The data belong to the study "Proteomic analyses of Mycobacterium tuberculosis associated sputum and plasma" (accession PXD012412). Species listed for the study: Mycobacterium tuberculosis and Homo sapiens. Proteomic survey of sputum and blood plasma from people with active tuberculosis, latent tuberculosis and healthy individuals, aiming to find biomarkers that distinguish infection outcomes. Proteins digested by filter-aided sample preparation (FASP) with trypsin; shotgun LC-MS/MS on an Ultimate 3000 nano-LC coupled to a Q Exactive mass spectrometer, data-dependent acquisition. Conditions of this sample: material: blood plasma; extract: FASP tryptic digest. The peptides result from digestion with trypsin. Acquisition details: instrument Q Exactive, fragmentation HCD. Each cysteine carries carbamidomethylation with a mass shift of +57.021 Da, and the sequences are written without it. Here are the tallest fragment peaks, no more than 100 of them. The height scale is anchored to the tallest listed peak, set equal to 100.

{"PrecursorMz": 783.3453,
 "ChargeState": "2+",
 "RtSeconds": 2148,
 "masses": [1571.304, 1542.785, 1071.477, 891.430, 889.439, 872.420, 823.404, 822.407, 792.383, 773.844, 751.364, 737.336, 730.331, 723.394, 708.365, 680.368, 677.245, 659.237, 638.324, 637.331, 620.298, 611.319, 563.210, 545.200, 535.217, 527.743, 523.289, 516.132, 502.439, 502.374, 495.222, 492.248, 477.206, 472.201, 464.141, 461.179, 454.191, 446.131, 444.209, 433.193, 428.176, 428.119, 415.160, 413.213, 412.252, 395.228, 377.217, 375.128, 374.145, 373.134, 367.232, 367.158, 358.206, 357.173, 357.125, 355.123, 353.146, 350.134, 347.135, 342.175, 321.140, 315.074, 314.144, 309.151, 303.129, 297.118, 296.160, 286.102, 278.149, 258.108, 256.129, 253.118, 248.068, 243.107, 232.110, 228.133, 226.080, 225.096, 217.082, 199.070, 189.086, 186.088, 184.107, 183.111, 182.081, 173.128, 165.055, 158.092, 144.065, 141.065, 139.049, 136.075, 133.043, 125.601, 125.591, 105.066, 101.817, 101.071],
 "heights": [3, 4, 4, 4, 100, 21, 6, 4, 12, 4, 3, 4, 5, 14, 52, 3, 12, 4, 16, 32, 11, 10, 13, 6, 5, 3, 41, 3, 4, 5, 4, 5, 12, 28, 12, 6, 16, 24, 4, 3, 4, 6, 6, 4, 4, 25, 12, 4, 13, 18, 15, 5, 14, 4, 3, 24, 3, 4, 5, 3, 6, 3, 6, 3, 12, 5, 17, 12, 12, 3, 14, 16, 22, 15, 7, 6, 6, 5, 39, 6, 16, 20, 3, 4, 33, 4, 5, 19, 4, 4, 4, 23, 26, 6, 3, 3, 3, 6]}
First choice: DTSCVNPPTVQNAY (0.99)
Mods: only the fixed ones; Formula: C65H100N18O25S; Calculated mass: 1564.6828 Da; Precursor mass error: -4.3 ppm; Explained intensity: 51%; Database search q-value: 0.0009; Protein's organism: Homo sapiens; Termini: one end was not made by the enzyme
Labelled peaks: [(101.071, "Imm-Q"), (133.043, "Imm-C(cam)"), (136.075, "Imm-Y"), (182.081, "y1"), (189.086, "a2"), (199.070, "b2-18"), (217.082, "b2"), (253.118, "y2"), (278.149, "internal PPT-18"), (286.102, "b3-18"), (296.160, "internal PPT"), (314.144, "internal QNA"), (342.175, "internal VQN"), (347.135, "internal SCV"), (350.134, "y3-17"), (367.158, "y3"), (395.228, "internal PPTV"), (413.213, "internal VQNA"), (446.131, "b4-18"), (461.179, "internal SCVN"), (464.141, "b4"), (477.206, "y4-18"), (495.222, "y4"), (523.289, "internal PPTVQ"), (535.217, "a5"), (545.200, "b5-18"), (563.210, "b5"), (637.331, "internal PPTVQN"), (659.237, "b6-18"), (677.245, "b6"), (792.383, "y7"), (872.420, "y8-17"), (889.439, "y8"), (1071.477, "b10")]